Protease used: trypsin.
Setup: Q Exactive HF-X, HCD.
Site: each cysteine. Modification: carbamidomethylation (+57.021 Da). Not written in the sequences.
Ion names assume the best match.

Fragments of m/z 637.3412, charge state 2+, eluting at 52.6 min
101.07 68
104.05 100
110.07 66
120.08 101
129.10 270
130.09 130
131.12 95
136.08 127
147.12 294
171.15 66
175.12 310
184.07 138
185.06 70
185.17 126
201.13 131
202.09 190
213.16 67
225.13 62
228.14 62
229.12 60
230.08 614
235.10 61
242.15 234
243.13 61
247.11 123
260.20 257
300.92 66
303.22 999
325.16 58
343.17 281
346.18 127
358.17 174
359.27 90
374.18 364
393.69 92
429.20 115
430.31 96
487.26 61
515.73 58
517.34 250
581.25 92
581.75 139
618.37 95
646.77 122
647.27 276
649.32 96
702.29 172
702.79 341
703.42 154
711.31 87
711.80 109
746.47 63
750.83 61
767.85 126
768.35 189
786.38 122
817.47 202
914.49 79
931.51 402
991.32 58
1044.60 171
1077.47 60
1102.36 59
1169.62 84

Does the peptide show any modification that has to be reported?
The answer is no.

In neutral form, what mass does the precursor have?
Using (m/z − 1.00728) × 2, the mass is 1272.668 Da.

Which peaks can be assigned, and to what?
147.12 y1 +K
260.20 y2 +L
359.27 y3 +V
430.31 y4 +A
517.34 y5 +S
703.42 y6 +W
817.47 y7 +N
931.51 y8 +N
1044.60 y9 +L
230.08 b2 +ND
343.17 b3 +L
129.10 y1-H2O
130.09 y1-NH3
914.49 y8-NH3
325.16 b3-H2O
202.09 a2

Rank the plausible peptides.
NDLNNWSAVLK (prob. 99%)

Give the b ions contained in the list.
b2 and b3.

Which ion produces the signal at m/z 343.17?
The annotation at m/z 343.17 is b3, which stands for the first 3 residues (NDL), charge 1+.

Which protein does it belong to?
MBL fold metallo-hydrolase (CNY62_11615, A0A1D2LHJ4, Brochothrix thermosphacta), residues 160 to 170.

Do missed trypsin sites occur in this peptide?
No missed sites.